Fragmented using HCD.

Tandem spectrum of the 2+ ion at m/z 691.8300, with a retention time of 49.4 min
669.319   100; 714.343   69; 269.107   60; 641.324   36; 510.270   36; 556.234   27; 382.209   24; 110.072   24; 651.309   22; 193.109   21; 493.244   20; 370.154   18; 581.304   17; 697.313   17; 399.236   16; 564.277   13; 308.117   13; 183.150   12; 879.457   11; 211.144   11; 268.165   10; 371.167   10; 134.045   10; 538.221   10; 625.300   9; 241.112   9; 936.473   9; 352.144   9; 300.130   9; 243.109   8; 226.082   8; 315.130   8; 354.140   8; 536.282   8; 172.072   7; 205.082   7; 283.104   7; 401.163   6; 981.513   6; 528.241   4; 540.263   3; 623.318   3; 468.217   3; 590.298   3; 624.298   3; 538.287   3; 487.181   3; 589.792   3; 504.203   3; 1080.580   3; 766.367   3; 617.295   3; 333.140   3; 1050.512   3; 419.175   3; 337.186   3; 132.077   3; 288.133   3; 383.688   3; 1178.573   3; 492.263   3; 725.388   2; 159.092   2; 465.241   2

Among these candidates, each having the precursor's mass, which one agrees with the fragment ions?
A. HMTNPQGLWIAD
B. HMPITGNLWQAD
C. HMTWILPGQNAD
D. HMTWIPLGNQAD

D

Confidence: confident
Annotation: b5 669.319 | y7 714.343 | b2 269.107 | a5 641.324 | internal-PLGNQ 510.270 | b4 556.234 | internal-PLGN 382.209 | immonium H 110.072 | b5-H2O 651.309 | b3 370.154 | internal-PLGNQA 581.304 | y7-NH3 697.313 | internal-IP-CO 183.150 | b7 879.457 | internal-IP 211.144 | internal-PLG 268.165 | internal-GNQA 371.167 | y1 134.045 | b4-H2O 538.221 | b11++ 625.300 | a2 241.112 | b8 936.473 | b3-H2O 352.144 | internal-GNQ 300.130 | internal-NQ 243.109 | y3-H2O 315.130 | internal-GN 172.072 | y2 205.082 | internal-MTW-H2O 401.163 | a4 528.241 | b10++ isotope 590.298 | y5-NH3 487.181 | b10++ 589.792 | y5 504.203 | b6 766.367 | y6 617.295 | y3 333.140 | b9 1050.512 | internal-MTW 419.175 | internal-TW 288.133 | b6++ 383.688 | b10 1178.573 | immonium W 159.092